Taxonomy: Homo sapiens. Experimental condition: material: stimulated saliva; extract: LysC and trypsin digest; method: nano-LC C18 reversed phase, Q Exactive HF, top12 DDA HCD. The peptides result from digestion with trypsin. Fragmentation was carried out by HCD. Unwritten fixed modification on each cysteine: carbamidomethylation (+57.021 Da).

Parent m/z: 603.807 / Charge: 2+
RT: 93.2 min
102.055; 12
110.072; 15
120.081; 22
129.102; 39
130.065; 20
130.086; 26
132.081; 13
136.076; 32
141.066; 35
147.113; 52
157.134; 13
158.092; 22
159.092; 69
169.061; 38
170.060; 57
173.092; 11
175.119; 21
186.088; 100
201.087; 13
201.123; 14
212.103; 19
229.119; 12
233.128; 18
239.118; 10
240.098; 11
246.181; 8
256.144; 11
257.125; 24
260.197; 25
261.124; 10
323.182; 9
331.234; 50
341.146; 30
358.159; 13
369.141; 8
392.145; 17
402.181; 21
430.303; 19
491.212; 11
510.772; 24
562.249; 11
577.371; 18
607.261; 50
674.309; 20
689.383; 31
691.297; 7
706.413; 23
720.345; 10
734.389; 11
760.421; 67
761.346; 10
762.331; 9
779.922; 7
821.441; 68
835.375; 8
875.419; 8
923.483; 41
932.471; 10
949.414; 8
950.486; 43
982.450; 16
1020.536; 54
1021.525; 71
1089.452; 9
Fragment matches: 102.055 = imm E, 120.081 = imm F, 129.102 = y1-H2O, 130.086 = y1-NH3, 147.113 = y1, 158.092 = a2, 169.061 = b2-NH3, 173.092 = internal AE-CO, 186.088 = b2, 201.087 = internal AE, 240.098 = b3-NH3, 257.125 = b3, 260.197 = y2, 331.234 = y3, 369.141 = b4-NH3, 392.145 = internal N(+0.98)EF, 430.303 = y4, 491.212 = internal N(+0.98)EFV, 577.371 = y5, 689.383 = y6-NH3, 706.413 = y6, 821.441 = y7, 932.471 = y8-H2O, 950.486 = y8, 1021.525 = y9
Candidate: ANAEN(+0.98)EFVALK (prob. 0.99)
PTMs: deamidation on N5 | Theoretical neutral mass: 1205.5928 Da | Intensity explained: 48% | Taxon: Homo sapiens | Observed mass: 1205.599 Da | Order not shown by the fragments: A1-N2